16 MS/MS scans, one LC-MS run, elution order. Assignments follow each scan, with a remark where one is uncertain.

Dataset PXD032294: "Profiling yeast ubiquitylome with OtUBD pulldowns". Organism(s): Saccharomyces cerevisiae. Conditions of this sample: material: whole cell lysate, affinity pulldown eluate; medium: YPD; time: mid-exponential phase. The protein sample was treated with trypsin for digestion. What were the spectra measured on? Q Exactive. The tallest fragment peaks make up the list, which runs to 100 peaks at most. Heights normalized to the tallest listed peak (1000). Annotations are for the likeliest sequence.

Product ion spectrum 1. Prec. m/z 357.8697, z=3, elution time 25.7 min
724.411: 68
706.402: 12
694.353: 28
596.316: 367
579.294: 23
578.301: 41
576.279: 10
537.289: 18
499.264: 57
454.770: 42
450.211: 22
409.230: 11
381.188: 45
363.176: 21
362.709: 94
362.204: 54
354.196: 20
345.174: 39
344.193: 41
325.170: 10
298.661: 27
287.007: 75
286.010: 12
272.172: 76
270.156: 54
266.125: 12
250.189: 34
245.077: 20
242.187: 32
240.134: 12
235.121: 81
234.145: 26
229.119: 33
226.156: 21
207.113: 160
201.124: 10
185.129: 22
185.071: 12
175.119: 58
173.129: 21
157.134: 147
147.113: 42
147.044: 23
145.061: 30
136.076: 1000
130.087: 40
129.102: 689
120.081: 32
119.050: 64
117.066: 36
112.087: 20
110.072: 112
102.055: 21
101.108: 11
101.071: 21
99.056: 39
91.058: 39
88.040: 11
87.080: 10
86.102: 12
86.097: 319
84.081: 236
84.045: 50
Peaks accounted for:
y_1	147.113
y_2	234.145
y_3	362.204
y_4	499.264
y_5	596.316
y_5(2+)	298.661
y_6	724.411
y_6(2+)	362.709
y_8(2+)	454.770
y_1-H2O	129.102
y_1-NH3	130.087
y_3-H2O	344.193
y_3-NH3	345.174
y_5-H2O	578.301
y_5-NH3	579.294
y_6-H2O	706.402
y_6-NH3(2+)	354.196
a_2	207.113
internal AI-CO	157.134
internal AI	185.129
internal KP	226.156
internal PH	235.121
internal IK	242.187
internal HQ	266.125
internal PHQ	363.176
internal PHQS	450.211
Q-NH3 immonium	84.045
K-NH3 immonium	84.081
L/I immonium	86.097
Q immonium	101.071
K immonium	101.108
H immonium	110.072
Y immonium	136.076
Proposed peptide: YAIKPHQSK [0.99]
PTMs: none | Elemental formula: C49H78N14O13 | Error: -0.0 ppm | Backbone bonds with an ion: 7 of 8 | Protein: Intermembrane lipid transfer protein VPS13 (VPS13, Q07878) | Protein positions: 2013-2021 | Precursor neutral mass: 1070.587 Da

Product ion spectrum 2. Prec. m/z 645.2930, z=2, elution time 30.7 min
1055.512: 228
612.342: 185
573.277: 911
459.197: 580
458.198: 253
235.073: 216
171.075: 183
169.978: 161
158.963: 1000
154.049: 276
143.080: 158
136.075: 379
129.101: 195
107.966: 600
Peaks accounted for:
y_6	612.342
y_10	1055.512
b_2	235.073
y_1-H2O	129.101
b_2-CH4SO	171.075
Proposed peptide: SM(ox)DAEQLGHASK [0.60]
Precursor neutral mass: 1288.571 Da

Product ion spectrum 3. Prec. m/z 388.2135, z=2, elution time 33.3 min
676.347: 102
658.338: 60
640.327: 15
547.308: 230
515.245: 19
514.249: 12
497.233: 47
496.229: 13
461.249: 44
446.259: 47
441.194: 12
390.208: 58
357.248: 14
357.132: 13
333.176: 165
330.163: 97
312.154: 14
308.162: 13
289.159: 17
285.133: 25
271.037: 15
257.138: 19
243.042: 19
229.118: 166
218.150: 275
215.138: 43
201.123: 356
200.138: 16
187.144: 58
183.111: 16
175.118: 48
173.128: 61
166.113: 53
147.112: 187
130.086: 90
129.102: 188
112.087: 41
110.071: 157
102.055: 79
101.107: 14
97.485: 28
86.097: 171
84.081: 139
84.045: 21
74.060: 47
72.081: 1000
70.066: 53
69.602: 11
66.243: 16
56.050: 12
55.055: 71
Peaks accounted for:
y_1	147.112
y_2	218.150
y_3	333.176
y_4	446.259
y_5	547.308
y_6	676.347
b_2	229.118
b_3	330.163
y_1-H2O	129.102
y_1-NH3	130.086
y_2-H2O	200.138
y_6-H2O	658.338
b_3-H2O	312.154
a_2	201.123
internal TI-CO	187.144
internal TI	215.138
V immonium	72.081
T immonium	74.060
E-H2O immonium	84.045
K-NH3 immonium	84.081
L/I immonium	86.097
K immonium	101.107
E immonium	102.055
Proposed peptide: VETIDAK [0.99]
PTMs: none | Elemental formula: C33H58N8O13 | Error: +0.1 ppm | Backbone bonds with an ion: 6 of 6 | Protein: Translation machinery-associated protein 22 (TMA22, P47089) | Protein positions: 180-186 | Precursor neutral mass: 774.412 Da

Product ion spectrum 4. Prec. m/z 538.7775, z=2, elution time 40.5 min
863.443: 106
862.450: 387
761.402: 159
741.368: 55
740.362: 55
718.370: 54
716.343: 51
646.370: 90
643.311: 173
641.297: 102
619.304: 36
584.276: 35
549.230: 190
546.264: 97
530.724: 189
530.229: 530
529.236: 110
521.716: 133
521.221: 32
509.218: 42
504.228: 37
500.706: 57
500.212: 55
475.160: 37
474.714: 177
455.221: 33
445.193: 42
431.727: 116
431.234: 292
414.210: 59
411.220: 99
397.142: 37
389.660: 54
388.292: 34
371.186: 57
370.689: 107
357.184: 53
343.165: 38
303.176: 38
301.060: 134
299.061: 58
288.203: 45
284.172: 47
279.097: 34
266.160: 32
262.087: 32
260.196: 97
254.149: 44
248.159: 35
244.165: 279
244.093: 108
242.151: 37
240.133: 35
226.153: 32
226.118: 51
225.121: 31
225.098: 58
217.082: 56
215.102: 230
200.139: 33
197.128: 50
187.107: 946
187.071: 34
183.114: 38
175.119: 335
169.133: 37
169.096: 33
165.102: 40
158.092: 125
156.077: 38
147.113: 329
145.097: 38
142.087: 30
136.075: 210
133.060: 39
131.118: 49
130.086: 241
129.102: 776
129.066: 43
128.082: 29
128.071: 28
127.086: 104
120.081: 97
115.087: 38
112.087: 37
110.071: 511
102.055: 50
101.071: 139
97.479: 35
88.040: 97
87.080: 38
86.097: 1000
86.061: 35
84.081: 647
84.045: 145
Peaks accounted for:
y_1	147.113
y_2	260.196
y_3	388.292
y_5	646.370
y_6	761.402
y_7	862.450
y_7(2+)	431.727
b_2	215.102
y_1-H2O	129.102
y_1-NH3	130.086
a_1	88.040
a_2	187.107
internal VTDE	445.193
E-H2O immonium	84.045
K-NH3 immonium	84.081
L/I immonium	86.097
E immonium	102.055
Proposed peptide: DVTDEEKLK [0.99]
PTMs: none | Elemental formula: C45H77N11O19 | Error: +0.7 ppm | Backbone bonds with an ion: 6 of 8 | Protein: Clustered mitochondria protein 1 (CLU1, Q03690) | Protein positions: 177-185 | Precursor neutral mass: 1075.540 Da

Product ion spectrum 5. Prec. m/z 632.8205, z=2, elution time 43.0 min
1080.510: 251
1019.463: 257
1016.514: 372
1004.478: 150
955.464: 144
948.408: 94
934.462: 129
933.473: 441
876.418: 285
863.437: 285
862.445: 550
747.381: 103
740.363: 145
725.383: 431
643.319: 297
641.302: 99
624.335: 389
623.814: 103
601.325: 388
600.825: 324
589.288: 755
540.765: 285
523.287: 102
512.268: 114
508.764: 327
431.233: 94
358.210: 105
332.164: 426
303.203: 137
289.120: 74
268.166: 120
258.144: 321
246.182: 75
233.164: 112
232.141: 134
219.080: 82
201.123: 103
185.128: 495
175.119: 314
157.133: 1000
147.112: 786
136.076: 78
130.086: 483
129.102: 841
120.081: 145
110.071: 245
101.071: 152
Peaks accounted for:
y_1	147.112
y_2	246.182
y_3	303.203
y_5	523.287
y_6	624.335
y_7	725.383
y_8	862.445
y_9	933.473
y_10	1080.510
y_10(2+)	540.765
b_2	185.128
b_3	332.164
b_6	641.302
b_10	1019.463
y_1-H2O	129.102
y_1-NH3	130.086
y_10-CH4SO	1016.514
y_10-CH4SO(2+)	508.764
b_3-CH4SO	268.166
b_10-CH4SO	955.464
a_2	157.133
p-CH4SO(2+)	600.825
p-H2O(2+)	623.814
internal M(ox)A	219.080
H immonium	110.071
Y immonium	136.076
p-CH4SO(2+) isotope	601.325
Proposed peptide: AIM(ox)AHTTGYGVK [0.99]
PTMs: oxidation on M3 | Elemental formula: C55H89N15O17S | Error: -1.4 ppm | Backbone bonds with an ion: 9 of 11 | Protein: eIF-2-alpha kinase activator GCN1 (GCN1, P33892) | Protein positions: 1435-1446 | Precursor neutral mass: 1263.626 Da

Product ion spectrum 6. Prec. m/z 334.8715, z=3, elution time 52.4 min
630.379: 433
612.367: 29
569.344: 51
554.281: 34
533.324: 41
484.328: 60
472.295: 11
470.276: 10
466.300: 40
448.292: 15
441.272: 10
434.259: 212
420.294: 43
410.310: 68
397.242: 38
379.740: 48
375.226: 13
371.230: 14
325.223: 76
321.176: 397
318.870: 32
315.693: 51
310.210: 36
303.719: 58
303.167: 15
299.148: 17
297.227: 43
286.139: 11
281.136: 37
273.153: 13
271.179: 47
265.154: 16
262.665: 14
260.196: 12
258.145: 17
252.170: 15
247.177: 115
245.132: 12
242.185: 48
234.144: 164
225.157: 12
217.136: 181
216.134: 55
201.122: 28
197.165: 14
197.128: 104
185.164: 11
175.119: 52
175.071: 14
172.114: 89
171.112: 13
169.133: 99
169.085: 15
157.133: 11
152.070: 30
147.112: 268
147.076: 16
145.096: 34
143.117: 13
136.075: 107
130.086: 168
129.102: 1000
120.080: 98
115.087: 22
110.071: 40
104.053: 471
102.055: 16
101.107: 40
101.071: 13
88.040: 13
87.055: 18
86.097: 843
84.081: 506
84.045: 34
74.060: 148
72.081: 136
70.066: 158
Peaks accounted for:
y_1	147.112
y_1(2+)	74.060
y_2	234.144
y_3	321.176
y_4	434.259
y_5	533.324
y_6	630.379
y_6(2+)	315.693
y_7(2+)	379.740
b_2	245.132
b_4	470.276
b_5	569.344
y_1-H2O	129.102
y_1-NH3	130.086
y_2-H2O	216.134
y_3-H2O	303.167
y_6-H2O	612.367
y_7-NH3(2+)	371.230
a_2	217.136
internal SS-CO	147.076
internal PV-CO	169.133
internal SS	175.071
internal PV	197.128
internal IS	201.122
internal IK	242.185
internal PVI	310.210
internal KPV	325.223
internal PVIS	397.242
P immonium	70.066
V immonium	72.081
K-NH3 immonium	84.081
L/I immonium	86.097
K immonium	101.107
M immonium	104.053
Proposed peptide: MIKPVISSK [0.99]
PTMs: none | Elemental formula: C45H83N11O12S | Error: -1.7 ppm | Backbone bonds with an ion: 7 of 8 | Protein: T-complex protein 1 subunit theta (CCT8, P47079) | Protein positions: 162-170 | Precursor neutral mass: 1001.593 Da

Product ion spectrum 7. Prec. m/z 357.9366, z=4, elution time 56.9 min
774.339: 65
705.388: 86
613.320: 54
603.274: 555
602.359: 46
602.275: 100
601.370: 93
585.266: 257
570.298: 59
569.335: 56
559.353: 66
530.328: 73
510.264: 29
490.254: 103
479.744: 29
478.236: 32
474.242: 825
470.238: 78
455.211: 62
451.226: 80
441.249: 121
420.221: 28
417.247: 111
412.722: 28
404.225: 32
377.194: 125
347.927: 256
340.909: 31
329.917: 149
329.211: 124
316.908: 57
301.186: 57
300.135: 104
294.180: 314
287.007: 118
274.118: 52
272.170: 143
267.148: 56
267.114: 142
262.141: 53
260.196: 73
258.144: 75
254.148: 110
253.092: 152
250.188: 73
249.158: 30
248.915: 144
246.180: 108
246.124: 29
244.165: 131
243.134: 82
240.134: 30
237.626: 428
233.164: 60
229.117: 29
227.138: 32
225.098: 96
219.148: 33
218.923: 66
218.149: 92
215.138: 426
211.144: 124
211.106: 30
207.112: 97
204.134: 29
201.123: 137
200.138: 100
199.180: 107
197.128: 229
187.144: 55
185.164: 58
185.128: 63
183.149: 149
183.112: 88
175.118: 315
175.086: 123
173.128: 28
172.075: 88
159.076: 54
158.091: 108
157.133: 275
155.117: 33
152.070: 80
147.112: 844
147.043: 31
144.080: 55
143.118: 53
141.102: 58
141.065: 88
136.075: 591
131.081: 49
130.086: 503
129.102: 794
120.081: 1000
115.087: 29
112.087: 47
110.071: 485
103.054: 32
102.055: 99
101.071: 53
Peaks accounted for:
y_1	147.112
y_2	294.180
y_3	441.249
b_2(2+)	129.102
b_8(2+)	451.226
y_1-NH3	130.086
E immonium	102.055
H immonium	110.071
F immonium	120.081
Y immonium	136.075
Proposed peptide: KKEHSAYGSFFK [0.90]
PTMs: none | Elemental formula: C67H97N17O18 | Error: -1.7 ppm | Backbone bonds with an ion: 5 of 11 | Protein: ATP-dependent RNA helicase DBP3 (DBP3, P20447) | Protein positions: 498-509 | Precursor neutral mass: 1427.717 Da

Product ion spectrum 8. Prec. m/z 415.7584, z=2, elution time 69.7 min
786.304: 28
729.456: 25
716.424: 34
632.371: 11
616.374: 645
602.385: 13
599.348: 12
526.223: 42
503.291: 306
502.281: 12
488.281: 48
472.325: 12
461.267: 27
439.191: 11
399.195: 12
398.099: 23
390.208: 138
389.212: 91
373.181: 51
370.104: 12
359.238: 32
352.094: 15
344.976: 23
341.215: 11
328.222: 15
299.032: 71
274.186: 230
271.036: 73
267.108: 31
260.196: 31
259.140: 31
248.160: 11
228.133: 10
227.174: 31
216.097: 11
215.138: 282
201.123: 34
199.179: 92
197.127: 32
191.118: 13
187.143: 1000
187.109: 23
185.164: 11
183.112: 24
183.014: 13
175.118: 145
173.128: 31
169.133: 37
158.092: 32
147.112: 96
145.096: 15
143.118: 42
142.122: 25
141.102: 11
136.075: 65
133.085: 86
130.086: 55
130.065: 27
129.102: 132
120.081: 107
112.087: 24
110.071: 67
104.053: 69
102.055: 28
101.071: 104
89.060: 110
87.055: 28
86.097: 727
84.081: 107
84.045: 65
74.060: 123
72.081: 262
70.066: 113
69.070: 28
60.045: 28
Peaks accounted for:
y_1	175.118
y_3	390.208
y_4	503.291
y_5	616.374
y_6	729.456
b_2	215.138
b_3	328.222
y_1-NH3	158.092
y_2-NH3	259.140
y_3-NH3	373.181
y_5-NH3	599.348
b_2-H2O	197.127
a_1	74.060
a_2	187.143
internal LL-CO	199.179
internal NT	216.097
internal LL	227.174
internal IN	228.133
internal LIN	341.215
L/I immonium	86.097
N immonium	87.055
R-NH3 immonium	112.087
Proposed peptide: TLLINTR [0.75]; or TLLLNTR [0.25]
Precursor neutral mass: 829.502 Da

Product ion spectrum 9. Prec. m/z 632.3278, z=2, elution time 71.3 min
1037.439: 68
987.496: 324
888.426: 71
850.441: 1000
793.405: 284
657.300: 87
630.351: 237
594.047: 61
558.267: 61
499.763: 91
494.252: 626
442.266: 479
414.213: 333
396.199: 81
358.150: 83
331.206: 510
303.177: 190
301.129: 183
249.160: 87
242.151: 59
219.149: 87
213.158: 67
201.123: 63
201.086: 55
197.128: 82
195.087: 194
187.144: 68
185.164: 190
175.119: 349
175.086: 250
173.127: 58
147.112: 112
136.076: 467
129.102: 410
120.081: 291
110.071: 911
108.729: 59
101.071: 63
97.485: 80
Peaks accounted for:
y_1	175.119
y_3	331.206
y_6	630.351
y_7	793.405
y_8	850.441
y_9	987.496
y_9(2+)	494.252
b_3	414.213
b_3-H2O	396.199
a_2	249.160
internal HG	195.087
internal YH	301.129
internal YHG	358.150
H immonium	110.071
Y immonium	136.076
Proposed peptide: IYHGYALDGVR [0.99]
PTMs: none | Elemental formula: C58H86N16O16 | Error: +0.2 ppm | Backbone bonds with an ion: 6 of 10 | Protein: Putative zinc metalloproteinase YIL108W (YIL108W, P40483) | Protein positions: 552-562 | Precursor neutral mass: 1262.641 Da

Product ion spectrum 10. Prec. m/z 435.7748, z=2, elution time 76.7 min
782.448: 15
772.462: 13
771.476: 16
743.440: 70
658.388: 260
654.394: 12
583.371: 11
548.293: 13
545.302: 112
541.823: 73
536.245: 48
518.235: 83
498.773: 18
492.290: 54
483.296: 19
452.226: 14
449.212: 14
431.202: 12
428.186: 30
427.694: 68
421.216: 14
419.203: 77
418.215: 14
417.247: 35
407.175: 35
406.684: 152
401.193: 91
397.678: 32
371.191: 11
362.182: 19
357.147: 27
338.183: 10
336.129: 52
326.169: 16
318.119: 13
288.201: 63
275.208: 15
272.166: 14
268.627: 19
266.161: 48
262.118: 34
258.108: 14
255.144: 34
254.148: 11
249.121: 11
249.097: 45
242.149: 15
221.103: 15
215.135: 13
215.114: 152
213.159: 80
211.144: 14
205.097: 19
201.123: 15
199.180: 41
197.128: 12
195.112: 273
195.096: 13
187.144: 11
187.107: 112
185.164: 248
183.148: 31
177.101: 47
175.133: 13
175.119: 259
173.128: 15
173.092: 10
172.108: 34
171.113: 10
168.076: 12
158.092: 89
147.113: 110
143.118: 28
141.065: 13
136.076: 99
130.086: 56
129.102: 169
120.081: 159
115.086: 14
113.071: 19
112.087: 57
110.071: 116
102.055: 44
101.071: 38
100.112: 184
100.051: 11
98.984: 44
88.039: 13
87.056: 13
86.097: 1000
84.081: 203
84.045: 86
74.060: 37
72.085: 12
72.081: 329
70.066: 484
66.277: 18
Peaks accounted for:
y_1	175.119
y_2	288.201
y_3	417.247
y_4	545.302
y_5	658.388
y_6	771.476
b_2	213.159
y_1-NH3	158.092
a_2	185.164
internal IQE	371.191
V immonium	72.081
E-H2O immonium	84.045
L/I immonium	86.097
Q immonium	101.071
E immonium	102.055
R-NH3 immonium	112.087
Proposed peptide: VIIQELR [0.99]
PTMs: none | Elemental formula: C39H71N11O11 | Error: +1.8 ppm | Backbone bonds with an ion: 6 of 6 | Protein: Pre-mRNA-splicing ATP-dependent RNA helicase PRP28 (PRP28, P23394) | Protein positions: 187-193 | Precursor neutral mass: 869.535 Da

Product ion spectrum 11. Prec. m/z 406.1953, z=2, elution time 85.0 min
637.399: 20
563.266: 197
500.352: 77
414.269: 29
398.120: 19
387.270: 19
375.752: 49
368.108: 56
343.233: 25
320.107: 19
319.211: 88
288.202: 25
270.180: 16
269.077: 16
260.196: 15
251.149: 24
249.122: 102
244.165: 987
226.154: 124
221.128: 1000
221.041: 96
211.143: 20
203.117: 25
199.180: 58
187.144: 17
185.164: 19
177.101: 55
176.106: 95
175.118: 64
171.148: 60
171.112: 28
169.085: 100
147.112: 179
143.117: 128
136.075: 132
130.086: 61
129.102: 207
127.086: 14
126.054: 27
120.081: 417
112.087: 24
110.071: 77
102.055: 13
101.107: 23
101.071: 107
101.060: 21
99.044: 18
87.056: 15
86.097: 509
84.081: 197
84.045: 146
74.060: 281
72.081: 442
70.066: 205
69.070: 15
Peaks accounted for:
y_1	147.112
y_2	244.165
y_3	343.233
y_4	414.269
y_5	563.266
b_2	249.122
b_3	398.120
y_1-H2O	129.102
y_1-NH3	130.086
y_2-H2O	226.154
a_1	74.060
a_2	221.128
internal AV-CO	143.117
internal AV	171.112
internal C(mmts)A	221.041
internal C(mmts)AV	320.107
internal FC(mmts)A	368.108
P immonium	70.066
V immonium	72.081
K-NH3 immonium	84.081
K immonium	101.107
F immonium	120.081
Proposed peptide: TFC(mmts)AVPK [0.99]
PTMs: methylthio (MMTS) blocking on C3 | Elemental formula: C36H58N8O9S2 | Error: -0.9 ppm | Backbone bonds with an ion: 5 of 6 | Protein: AP-1 complex subunit gamma-1 (APL4, Q12028) | Protein positions: 764-770 | Precursor neutral mass: 810.376 Da

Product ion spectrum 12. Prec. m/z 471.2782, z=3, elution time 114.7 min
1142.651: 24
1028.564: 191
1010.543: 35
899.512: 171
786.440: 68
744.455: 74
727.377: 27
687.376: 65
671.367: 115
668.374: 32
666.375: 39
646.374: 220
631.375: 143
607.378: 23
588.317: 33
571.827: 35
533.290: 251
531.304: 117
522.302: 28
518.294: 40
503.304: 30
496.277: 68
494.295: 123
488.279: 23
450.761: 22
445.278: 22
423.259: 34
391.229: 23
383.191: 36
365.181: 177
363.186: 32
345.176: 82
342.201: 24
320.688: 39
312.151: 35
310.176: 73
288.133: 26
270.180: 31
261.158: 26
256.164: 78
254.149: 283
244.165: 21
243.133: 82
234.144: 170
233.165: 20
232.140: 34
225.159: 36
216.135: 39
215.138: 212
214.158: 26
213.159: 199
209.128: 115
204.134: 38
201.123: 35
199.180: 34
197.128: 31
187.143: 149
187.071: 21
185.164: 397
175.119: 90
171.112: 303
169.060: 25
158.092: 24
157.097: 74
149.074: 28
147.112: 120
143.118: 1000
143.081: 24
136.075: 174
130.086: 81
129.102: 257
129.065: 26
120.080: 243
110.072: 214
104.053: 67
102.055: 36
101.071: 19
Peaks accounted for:
y_1	175.119
y_4	518.294
y_5	631.375
y_6	744.455
y_9	1142.651
y_9(2+)	571.827
b_4	531.304
b_5	668.374
b_6(2+)	391.229
y_1-NH3	158.092
E immonium	102.055
H immonium	110.072
F immonium	120.080
Proposed peptide: RLNFHLLETIR [0.90]
PTMs: none | Elemental formula: C64H106N20O16 | Error: +2.3 ppm | Backbone bonds with an ion: 6 of 10 | Protein: tRNA A64-2'-O-ribosylphosphate transferase (RIT1, P23796) | Protein positions: 107-117 | Precursor neutral mass: 1410.813 Da

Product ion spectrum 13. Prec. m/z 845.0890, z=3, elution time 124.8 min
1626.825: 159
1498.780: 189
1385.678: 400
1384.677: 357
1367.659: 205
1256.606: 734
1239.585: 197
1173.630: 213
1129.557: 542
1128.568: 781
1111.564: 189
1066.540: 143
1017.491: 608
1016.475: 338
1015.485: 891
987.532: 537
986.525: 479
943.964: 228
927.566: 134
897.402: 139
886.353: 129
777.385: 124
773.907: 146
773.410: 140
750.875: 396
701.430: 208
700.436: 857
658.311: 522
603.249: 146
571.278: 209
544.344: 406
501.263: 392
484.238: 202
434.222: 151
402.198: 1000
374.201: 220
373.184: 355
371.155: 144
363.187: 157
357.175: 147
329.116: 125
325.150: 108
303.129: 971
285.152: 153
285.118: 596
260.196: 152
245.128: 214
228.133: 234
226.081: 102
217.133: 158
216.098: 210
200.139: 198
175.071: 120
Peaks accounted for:
y_3	363.187
y_4	434.222
y_5	571.278
y_6	658.311
y_9	1015.485
y_10	1128.568
y_11	1256.606
y_12	1384.677
y_14	1626.825
y_19(2+)	1066.540
b_2	175.071
b_3	303.129
b_4	402.198
b_5	501.263
y_8-NH3	897.402
y_11-NH3	1239.585
y_12-NH3	1367.659
b_3-H2O	285.118
b_5-NH3	484.238
a_4	374.201
internal QV-CO	200.139
internal SQ	216.098
internal QV	228.133
y_12 isotope	1385.678
Proposed peptide: SSQVVFSATELQQLTQQSHATDK [0.99]
PTMs: none | Elemental formula: C107H173N31O40 | Error: -0.2 ppm | Backbone bonds with an ion: 13 of 22 | Protein: Chromatin structure-remodeling complex protein RSC14 (LDB7, P38210) | Protein positions: 21-43 | Precursor neutral mass: 2532.245 Da

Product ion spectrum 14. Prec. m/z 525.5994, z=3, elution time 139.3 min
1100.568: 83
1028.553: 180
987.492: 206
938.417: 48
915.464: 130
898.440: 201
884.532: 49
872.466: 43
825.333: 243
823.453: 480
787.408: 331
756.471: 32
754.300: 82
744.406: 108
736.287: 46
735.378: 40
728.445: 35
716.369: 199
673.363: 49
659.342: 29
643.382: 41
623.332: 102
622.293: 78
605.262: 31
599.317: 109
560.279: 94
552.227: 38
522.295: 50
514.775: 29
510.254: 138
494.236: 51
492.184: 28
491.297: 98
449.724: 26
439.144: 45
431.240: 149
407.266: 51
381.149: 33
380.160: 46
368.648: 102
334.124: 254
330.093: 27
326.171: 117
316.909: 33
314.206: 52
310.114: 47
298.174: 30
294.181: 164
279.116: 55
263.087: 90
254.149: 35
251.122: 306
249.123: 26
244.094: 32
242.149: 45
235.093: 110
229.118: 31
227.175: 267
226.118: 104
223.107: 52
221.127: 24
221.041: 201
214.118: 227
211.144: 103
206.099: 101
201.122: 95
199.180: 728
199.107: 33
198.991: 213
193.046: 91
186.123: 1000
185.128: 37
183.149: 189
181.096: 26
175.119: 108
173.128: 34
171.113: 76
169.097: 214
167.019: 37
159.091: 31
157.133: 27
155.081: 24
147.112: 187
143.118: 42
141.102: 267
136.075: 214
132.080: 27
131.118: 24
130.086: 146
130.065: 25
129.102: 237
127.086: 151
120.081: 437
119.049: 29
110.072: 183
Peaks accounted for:
y_1	147.112
y_2	294.181
y_3	407.266
y_4	522.295
y_5	659.342
y_6	716.369
y_7	787.408
y_8	915.464
y_9	1028.553
y_9(2+)	514.775
b_2	214.118
y_1-H2O	129.102
y_1-NH3	130.086
y_8-NH3(2+)	449.724
b_9-H2O	898.440
a_2	186.123
internal GHD	310.114
internal AC(mmts)I	334.124
internal AGHD	381.149
H immonium	110.072
F immonium	120.081
Proposed peptide: NVAC(mmts)IIQAGHDIFK [0.99]
PTMs: methylthio (MMTS) blocking on C4 | Elemental formula: C69H111N19O19S2 | Error: +1.2 ppm | Backbone bonds with an ion: 10 of 13 | Protein: Transcription elongation factor SPT5 (SPT5, P27692) | Protein positions: 655-668 | Precursor neutral mass: 1573.776 Da

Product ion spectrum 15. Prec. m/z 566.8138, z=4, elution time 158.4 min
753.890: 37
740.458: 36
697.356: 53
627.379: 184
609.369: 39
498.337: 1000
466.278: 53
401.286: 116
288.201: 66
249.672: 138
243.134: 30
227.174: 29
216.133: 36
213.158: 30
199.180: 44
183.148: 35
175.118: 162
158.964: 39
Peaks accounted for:
y_1	175.118
y_2	288.201
y_3	401.286
y_4	498.337
y_4(2+)	249.672
y_5	627.379
y_6	740.458
b_2	216.133
b_4	466.278
y_5-H2O	609.369
internal LL-CO	199.180
internal IV	213.158
internal LL	227.174
internal LE	243.134
Proposed peptide: KSHIVDEDKLLDMLEPLLR [0.90]
PTMs: none | Elemental formula: C100H170N26O31S | Error: +0.7 ppm | Backbone bonds with an ion: 8 of 18 | Protein: Adenylate kinase isoenzyme 6 homolog FAP7 (FAP7, Q12055) | Protein positions: 57-75 | Precursor neutral mass: 2263.226 Da

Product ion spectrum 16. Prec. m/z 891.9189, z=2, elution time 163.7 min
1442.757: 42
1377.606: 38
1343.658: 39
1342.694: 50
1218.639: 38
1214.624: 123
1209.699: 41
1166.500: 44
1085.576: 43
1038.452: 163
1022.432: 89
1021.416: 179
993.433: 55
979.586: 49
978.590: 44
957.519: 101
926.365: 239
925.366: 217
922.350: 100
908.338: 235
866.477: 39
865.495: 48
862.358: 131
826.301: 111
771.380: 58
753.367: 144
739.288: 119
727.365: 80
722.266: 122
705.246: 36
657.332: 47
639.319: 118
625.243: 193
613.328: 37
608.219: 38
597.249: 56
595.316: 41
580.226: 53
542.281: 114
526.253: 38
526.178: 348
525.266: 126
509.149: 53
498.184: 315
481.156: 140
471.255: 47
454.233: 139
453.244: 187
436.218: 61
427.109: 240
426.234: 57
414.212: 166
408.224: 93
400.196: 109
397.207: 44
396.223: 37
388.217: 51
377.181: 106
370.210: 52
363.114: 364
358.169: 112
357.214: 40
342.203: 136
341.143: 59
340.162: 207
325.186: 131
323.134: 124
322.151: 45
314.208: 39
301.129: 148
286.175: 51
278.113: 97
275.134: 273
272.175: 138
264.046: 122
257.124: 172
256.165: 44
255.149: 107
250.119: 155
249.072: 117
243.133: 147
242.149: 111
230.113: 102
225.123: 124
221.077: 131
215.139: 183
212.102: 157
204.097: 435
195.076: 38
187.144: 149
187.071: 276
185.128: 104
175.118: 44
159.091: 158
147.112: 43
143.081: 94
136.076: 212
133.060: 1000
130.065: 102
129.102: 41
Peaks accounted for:
y_1	133.060
y_2	204.097
y_3	275.134
y_4	388.217
b_2	249.072
b_3	363.114
b_4	526.178
b_5	625.243
b_6	739.288
b_7	925.366
b_8	1038.452
b_9	1166.500
y_2-NH3	187.071
y_3-H2O	257.124
y_4-H2O	370.210
y_5-H2O	471.255
y_7-H2O	727.365
b_4-NH3	509.149
b_5-NH3	608.219
b_6-NH3	722.266
b_7-NH3	908.338
b_8-NH3	1021.416
b_11-H2O	1377.606
a_2	221.077
a_4	498.184
a_5	597.249
internal IAA	256.165
internal TIA	286.175
internal QQT-H2O	340.162
internal TIAA	357.214
internal QQT	358.169
internal NYV	377.181
internal VNW	400.196
internal NWI	414.212
internal C(mmts)NY	427.109
Y immonium	136.076
W immonium	159.091
b_7 isotope	926.365
Proposed peptide: VC(mmts)NYVNWIQQTIAAN [0.99]
PTMs: methylthio (MMTS) blocking on C2 | Elemental formula: C78H119N21O23S2 | Error: +0.2 ppm | Backbone bonds with an ion: 12 of 14 | Protein: Trypsin (P00761) | Protein positions: 217-231 | Precursor neutral mass: 1781.823 Da